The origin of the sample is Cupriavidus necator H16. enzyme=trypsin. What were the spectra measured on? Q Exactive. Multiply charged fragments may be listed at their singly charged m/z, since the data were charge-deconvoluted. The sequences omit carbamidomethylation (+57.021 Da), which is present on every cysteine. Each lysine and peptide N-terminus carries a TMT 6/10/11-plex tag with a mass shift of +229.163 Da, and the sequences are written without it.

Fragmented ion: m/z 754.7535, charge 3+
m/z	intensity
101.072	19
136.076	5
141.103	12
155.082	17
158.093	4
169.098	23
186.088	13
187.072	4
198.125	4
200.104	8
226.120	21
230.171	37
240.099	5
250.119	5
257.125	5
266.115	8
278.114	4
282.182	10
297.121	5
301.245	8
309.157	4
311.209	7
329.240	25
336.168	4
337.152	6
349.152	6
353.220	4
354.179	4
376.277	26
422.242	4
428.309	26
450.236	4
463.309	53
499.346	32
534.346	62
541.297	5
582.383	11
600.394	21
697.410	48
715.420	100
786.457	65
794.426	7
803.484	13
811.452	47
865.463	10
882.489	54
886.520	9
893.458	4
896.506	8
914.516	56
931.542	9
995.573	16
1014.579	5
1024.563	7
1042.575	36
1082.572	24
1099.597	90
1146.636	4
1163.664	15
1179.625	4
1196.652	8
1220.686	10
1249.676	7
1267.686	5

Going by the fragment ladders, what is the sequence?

Precursor m/z = 754.7535, charge = 3+, neutral mass = 2261.239 Da.

Reading from the C-terminal end, the y series starts at water plus a proton (19.018):
y1 376.277: +357.259 = K(+229.16)
y2 463.309: +87.032 = S
y3 534.346: +71.037 = A
y4 697.410: +163.064 = Y
y5 811.452: +114.042 = N
y6 882.489: +71.037 = A
y7 995.573: +113.084 = L/I
y9 1163.664: +168.091 = a gap (could be A + P, in either order)
y10 1220.686: +57.022 = G
Whole peptide (MH+) minus the last y ion: 1041.56 = unidentified residues

b ladder as read from the N-terminus, with a proton (1.007) as the base:
b1 329.240: +328.233 = V with the terminal +229.16
b2 428.309: +99.069 = V
b3 499.346: +71.037 = A
b4 600.394: +101.048 = T
b5 715.420: +115.026 = D
b6 786.457: +71.037 = A
b7 914.516: +128.059 = Q
b8 1042.575: +128.059 = Q
b9 1099.597: +57.022 = G
b10 1196.652: +97.055 = P
b11 1267.686: +71.034 = A

Peptide: VVATDAQQGPALANYASK | calculated mass: 2261.242 Da. Telling L from I takes more than these masses.

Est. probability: 99%
Peak labels: 101.07 is Q immonium; 136.08 is Y immonium; 141.10 is internal PA-CO; 155.08 is internal GP; 158.09 is internal QG-CO; 169.10 is internal PA; 186.09 is internal QG; 187.07 is internal DA; 200.10 is internal AQ; 226.12 is internal GPA; 230.17 is intact tag; 250.12 is internal NY-CO; 257.13 is internal QQ; 278.11 is internal NY; 282.18 is internal PAL; 301.25 is a1; 329.24 is b1; 349.15 is internal ANY; 353.22 is internal PALA; 354.18 is internal QGPA; 376.28 is y1; 428.31 is b2; 463.31 is y2; 499.35 is b3; 534.35 is y3; 582.38 is b4-H2O; 600.39 is b4; 697.41 is y4; 715.42 is b5; 786.46 is b6; 794.43 is y5-NH3; 811.45 is y5; 865.46 is y6-NH3; 882.49 is y6; 886.52 is a7; 896.51 is b7-H2O; 914.52 is b7; 995.57 is y7; 1014.58 is a8; 1024.56 is b8-H2O; 1042.58 is b8; 1082.57 is b9-NH3; 1099.60 is b9; 1146.64 is y9-NH3; 1163.66 is y9; 1179.63 is b10-NH3; 1196.65 is b10; 1220.69 is y10; 1249.68 is b11-H2O; 1267.69 is b11